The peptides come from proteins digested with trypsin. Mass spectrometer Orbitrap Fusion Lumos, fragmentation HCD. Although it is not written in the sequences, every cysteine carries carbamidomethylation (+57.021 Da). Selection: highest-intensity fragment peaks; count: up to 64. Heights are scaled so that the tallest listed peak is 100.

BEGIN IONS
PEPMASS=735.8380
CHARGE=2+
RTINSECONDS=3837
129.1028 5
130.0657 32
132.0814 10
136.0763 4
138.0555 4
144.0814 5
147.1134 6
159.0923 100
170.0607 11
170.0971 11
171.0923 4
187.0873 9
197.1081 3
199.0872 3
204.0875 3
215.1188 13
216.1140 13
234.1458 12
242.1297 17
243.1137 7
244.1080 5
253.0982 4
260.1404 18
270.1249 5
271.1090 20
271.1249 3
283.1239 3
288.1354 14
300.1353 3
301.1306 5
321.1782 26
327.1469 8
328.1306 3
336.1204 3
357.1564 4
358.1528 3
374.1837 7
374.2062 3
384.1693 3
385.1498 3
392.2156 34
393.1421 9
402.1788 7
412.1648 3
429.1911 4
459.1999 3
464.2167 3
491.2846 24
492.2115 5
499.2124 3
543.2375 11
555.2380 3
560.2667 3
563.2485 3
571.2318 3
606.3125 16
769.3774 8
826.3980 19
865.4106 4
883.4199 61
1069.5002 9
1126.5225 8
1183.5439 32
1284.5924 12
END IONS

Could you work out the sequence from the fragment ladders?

Precursor: m/z 735.8380; charge: 2+; neutral mass: 1469.661 Da.

From the C-terminus, the y series, with water plus one proton (19.018) as its origin:
y1 147.1134: +128.0956 = K
y2 234.1458: +87.0324 = S
y3 321.1782: +87.0324 = S
y4 392.2156: +71.0374 = A
y5 491.2846: +99.0690 = V
y6 606.3125: +115.0279 = D
y7 769.3774: +163.0649 = Y
y8 826.3980: +57.0206 = G
y9 883.4199: +57.0219 = G
y10 1069.5002: +186.0803 = W
y11 1126.5225: +57.0223 = G
y12 1183.5439: +57.0214 = G
y13 1284.5924: +101.0485 = T
Subtracting the last y ion from MH+: 186.08 = W

b-ion ladder, read starting at the N-terminus, from a single proton (1.007):
b2 288.1354: +287.1281 = a gap (could be M + R, or T + W, in either order)
b ion 402.1788: +114.0434 = possibly N, or G + G

With a calculated mass of 1469.658 Da, WTGGWGGYDVASSK is the matched peptide.

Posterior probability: 99%
Peak annotations:
- imm W, 159.09
- y9, 883.42
- y4, 392.22
- y12, 1183.54
- y3, 321.18
- y5, 491.28
- y8, 826.40
- a2, 260.14
- y6, 606.31
- b2, 288.14
- internal-GW-CO, 216.11
- y13, 1284.59
- y2, 234.15
- y10, 1069.50
- internal-GGYD, 393.14
- y11, 1126.52
- y7, 769.38
- b3-H2O, 327.15
- b4, 402.18
- a4, 374.18
- y1, 147.11
- b2-H2O, 270.12
- internal-GW, 244.11
- y1-H2O, 129.10
- internal-GGW, 301.13
- y9-H2O, 865.41
- imm Y, 136.08
- y4-H2O, 374.21
- b4-H2O, 384.17
- internal-GGWG, 358.15
- internal-GYD, 336.12